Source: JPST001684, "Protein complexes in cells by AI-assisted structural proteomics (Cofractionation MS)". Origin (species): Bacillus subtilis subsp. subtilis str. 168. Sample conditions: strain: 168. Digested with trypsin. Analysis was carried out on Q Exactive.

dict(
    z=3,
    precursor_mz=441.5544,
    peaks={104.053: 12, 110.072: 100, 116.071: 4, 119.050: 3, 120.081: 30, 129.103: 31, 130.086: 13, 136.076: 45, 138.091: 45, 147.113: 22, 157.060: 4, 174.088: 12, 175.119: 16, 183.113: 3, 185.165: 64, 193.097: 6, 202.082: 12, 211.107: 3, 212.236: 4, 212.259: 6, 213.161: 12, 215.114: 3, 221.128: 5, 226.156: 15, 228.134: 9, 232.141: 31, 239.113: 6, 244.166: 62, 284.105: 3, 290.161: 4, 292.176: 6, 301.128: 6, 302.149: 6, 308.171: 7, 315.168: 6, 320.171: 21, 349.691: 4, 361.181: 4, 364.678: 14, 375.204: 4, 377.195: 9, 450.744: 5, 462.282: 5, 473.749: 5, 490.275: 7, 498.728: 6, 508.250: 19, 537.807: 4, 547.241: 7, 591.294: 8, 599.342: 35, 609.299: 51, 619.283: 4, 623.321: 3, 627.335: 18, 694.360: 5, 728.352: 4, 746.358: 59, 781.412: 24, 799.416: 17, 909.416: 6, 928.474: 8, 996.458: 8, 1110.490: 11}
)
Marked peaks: Imm-H (110.072) | Imm-F (120.081) | Imm-Y (136.076) | NS-CO internal (174.088) | y1 (175.119) | a2 (185.165) | NS internal (202.082) | b2 (213.161) | y2-NH3 (215.114) | LN internal (228.134) | y2 (232.141) | HT internal (239.113) | YH internal (301.128) | LNS internal (315.168) | y3 (361.181) | y6-H2O^2+ (364.678) | y8^2+ (498.728) | y4 (508.250) | y9-NH3^2+ (547.241) | y5-H2O (591.294) | y5 (609.299) | y6-H2O (728.352) | y6 (746.358) | y7 (909.416) | y8 (996.458) | y9 (1110.490)
Likeliest peptide: VLNSYHTFEGR 0.99
Chemical formula: C59H87N17O18 | Monoisotopic mass: 1321.6415 Da | Share of listed intensity explained: 55% | Backbone bonds with an ion: 9 of 10 | Protein match: ECF RNA polymerase sigma factor SigX (sigX, P35165) | Measured neutral mass: 1321.641 Da | Order not shown by the fragments: V1-L2